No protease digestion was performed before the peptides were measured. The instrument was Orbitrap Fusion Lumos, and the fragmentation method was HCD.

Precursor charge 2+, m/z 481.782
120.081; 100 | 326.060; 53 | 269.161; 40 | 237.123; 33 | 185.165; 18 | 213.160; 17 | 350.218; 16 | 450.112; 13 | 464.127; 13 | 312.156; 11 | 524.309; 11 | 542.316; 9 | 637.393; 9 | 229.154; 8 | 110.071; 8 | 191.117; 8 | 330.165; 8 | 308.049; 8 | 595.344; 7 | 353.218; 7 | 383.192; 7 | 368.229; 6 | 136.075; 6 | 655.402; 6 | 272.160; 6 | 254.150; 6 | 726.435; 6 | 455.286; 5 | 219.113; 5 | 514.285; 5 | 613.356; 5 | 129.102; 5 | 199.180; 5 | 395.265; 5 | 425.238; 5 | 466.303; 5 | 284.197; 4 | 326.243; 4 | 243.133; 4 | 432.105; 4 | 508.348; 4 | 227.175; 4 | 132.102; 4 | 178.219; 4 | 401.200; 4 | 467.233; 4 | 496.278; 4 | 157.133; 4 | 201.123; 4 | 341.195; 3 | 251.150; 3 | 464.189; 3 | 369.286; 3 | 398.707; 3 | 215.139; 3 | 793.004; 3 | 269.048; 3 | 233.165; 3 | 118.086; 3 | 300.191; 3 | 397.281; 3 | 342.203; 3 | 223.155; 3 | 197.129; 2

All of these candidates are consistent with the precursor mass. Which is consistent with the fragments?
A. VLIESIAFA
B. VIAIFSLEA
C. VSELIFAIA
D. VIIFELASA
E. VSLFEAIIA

It is A, VLIESIAFA.

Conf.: secure
Assigned peaks:
120.08,immonium F
185.17,a2
213.16,b2
219.11,y2-H2O
237.12,y2
254.15,internal SIA-H2O
272.16,internal SIA
312.16,internal IES-H2O
326.24,b3
330.17,internal IES
401.20,internal ESIA
455.29,b4
524.31,b5-H2O
542.32,b5
637.39,b6-H2O
655.40,b6
726.44,b7